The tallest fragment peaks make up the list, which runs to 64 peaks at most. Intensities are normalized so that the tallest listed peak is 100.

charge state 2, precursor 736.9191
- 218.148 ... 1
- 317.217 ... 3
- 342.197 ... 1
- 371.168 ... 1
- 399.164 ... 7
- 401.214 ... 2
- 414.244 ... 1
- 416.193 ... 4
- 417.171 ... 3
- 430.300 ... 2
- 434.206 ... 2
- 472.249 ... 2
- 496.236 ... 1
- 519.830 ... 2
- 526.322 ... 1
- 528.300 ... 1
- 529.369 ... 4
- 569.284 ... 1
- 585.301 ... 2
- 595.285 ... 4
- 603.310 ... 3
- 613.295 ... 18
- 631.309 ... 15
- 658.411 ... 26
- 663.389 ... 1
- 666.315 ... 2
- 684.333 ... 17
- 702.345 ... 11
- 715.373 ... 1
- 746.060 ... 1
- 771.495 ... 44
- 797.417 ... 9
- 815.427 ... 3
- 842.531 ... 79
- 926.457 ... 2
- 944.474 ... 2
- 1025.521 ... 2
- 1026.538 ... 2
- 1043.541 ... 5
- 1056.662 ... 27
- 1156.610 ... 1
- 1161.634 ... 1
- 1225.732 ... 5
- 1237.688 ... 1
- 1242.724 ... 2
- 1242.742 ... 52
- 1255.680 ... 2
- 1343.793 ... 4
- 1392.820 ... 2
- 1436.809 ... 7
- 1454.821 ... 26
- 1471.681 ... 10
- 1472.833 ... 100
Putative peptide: ETWK(+86.04)ALEVLVAK (very likely, 90%)
Formula: C69H113N15O20
Calculated monoisotopic mass: 1471.8286 Da
Matched intensity: 85%
Bond coverage: 10 of 11
Source protein: Aldo-keto reductase family 1 member A1 (Akr1a1, Q9JII6)
Protein's organism: Mus musculus
Observed mass: 1471.824 Da
Order not fixed by the main ion series: A11-K12
What each peak is: precursor = 1472.833, y8 = 842.531, y10 = 1242.742, y7 = 771.495, y9 = 1056.662, y6 = 658.411, b4-H2O = 613.295, b5-H2O = 684.333, b4 = 631.309, b5 = 702.345, b6-H2O = 797.417, b3-H2O = 399.164, b8 = 1043.541, y5 = 529.369, y11 = 1343.793, y3 = 317.217, a4 = 603.310, b3 = 417.171, b6 = 815.427, WK(+86.04) internal = 401.214, b7-H2O = 926.457, b7 = 944.474, y9-H2O++ = 519.830, y4 = 430.300, b8-H2O = 1025.521, b10 = 1255.680, K(+86.04)ALE internal = 528.300, y2 = 218.148, b9 = 1156.610, y11-H2O++ = 663.389, b10-H2O = 1237.688

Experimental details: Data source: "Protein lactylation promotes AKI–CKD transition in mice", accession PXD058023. Origin (species): Mus musculus. Experimental condition: material: kidney. For digestion, trypsin was used. Data were collected on timsTOF Pro. Fragment peaks have been charge-reduced to 1+ wherever their charge could be determined.